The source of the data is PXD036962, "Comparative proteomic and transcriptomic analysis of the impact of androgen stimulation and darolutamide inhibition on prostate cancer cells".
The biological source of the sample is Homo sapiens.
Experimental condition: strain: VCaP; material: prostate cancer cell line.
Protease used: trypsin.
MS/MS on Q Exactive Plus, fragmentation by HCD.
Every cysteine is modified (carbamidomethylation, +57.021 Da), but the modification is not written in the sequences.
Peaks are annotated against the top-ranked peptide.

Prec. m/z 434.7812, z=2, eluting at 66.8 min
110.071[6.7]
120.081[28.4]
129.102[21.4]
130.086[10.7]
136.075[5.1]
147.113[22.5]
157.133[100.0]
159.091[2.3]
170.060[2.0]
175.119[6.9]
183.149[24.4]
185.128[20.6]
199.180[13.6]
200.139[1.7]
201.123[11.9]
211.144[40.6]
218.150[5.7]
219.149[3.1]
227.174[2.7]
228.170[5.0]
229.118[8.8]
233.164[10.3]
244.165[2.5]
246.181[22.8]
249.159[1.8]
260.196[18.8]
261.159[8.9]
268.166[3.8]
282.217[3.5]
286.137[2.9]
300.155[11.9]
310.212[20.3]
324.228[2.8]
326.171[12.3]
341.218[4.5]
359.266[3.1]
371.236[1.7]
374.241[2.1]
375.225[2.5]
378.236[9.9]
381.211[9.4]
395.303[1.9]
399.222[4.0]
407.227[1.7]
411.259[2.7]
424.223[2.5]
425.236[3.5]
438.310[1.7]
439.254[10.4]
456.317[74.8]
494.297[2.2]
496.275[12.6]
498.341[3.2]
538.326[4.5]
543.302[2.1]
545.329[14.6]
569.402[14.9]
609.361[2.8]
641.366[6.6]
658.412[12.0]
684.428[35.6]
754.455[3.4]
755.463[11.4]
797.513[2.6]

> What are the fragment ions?
147.113,y1 +K
260.196,y2 +L
375.225,y3 +D
545.329,y5 +GL
658.412,y6 +L
755.463,y7 +P
378.236,y7²⁺
211.144,b2 +IP
324.228,b3 +L
609.361,b6 +GLD
129.102,y1-H2O
130.086,y1-NH3
183.149,a2
268.166,internal PLG
286.137,internal GLD
399.222,internal LGLD
496.275,internal PLGLD

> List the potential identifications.
IPLGLDLK, 0.95
Probably co-isolated: ALDIPLVK [z=2] - b2 185.128, y2 246.181, b3 300.155, y3 359.266, y4 456.317, y5 569.402, y6 684.428, y7 797.513